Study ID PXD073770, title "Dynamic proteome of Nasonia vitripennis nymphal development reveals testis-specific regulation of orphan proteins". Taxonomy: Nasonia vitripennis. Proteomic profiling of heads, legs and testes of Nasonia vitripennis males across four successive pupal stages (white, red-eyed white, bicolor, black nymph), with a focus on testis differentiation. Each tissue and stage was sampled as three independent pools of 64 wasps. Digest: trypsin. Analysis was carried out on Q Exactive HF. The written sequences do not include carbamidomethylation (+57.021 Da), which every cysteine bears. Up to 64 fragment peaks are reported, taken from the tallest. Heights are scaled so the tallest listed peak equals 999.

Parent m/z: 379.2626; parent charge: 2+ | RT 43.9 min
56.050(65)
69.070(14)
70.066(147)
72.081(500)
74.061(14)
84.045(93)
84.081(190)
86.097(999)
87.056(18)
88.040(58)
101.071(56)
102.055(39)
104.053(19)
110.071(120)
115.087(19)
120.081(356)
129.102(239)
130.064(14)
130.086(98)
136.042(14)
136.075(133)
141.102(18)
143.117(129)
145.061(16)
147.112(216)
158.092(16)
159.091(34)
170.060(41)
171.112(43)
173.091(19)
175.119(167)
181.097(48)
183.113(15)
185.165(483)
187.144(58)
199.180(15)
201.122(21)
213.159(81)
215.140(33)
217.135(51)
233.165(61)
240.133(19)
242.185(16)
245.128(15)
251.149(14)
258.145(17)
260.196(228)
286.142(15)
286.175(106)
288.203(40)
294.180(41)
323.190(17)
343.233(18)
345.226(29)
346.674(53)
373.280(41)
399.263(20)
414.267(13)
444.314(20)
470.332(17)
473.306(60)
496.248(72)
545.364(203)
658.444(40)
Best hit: VITAILK [strong]
Formula: C36H68N8O9
Monoisotopic mass: 756.5109 Da
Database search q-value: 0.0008
Measured neutral mass: 756.511 Da
Stretches of unproven order: none
Ion assignments: 72.081 = V immonium | 74.061 = T immonium | 84.081 = K-NH3 immonium | 86.097 = L/I immonium | 129.102 = y1-H2O | 130.086 = y1-NH3 | 147.112 = y1 | 173.091 = int. TA | 185.165 = a2 | 187.144 = int. IT-CO | 213.159 = b2 | 215.140 = int. IT | 242.185 = y2-H2O | 260.196 = y2 | 286.175 = int. ITA | 373.280 = y3 | 444.314 = y4 | 545.364 = y5 | 658.444 = y6